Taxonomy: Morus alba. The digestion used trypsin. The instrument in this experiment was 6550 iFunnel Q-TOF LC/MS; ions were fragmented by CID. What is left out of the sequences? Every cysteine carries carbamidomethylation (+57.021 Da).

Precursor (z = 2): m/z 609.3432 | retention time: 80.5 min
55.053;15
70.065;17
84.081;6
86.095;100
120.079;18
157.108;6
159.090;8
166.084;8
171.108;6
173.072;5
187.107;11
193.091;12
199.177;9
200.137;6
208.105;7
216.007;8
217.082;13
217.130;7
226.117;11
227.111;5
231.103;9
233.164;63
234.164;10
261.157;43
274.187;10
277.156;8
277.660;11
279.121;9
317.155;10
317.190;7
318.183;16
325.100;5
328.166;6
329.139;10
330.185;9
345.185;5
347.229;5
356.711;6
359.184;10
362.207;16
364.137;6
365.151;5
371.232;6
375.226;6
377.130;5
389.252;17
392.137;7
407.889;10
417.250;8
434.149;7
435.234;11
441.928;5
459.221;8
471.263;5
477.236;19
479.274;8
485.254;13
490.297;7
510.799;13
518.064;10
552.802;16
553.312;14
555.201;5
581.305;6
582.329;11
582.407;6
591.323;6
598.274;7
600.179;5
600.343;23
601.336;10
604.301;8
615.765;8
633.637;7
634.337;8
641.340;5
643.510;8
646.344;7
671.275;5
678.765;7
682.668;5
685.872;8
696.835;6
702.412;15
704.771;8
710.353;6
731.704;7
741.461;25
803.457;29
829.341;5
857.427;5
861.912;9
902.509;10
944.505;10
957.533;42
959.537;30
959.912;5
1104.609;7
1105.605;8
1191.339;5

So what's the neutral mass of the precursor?
First m/z − 1.00728, then × 2: 1216.672 Da.

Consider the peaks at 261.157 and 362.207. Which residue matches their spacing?
The gap equals 101.050 and corresponds to threonine (T), which has a residue mass of 101.048.

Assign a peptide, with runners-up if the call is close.
IFTDPISGIVR
How sure: good, 85%
Alternatives: none in contention

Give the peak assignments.
imm(P) 70.065
imm(L/I) 86.095
imm(F) 120.079
y1-H2O 157.108
a2 233.164
b2 261.157
y2 274.187
b3 362.207
y7(2+) 371.232
b4-H2O 459.221
b4 477.236
y9(2+) 479.274
y10(2+) 552.802
parent-H2O(2+) 600.343
y7 741.461
b9 944.505
y9 957.533
y10 1104.609
y10 iso1 1105.605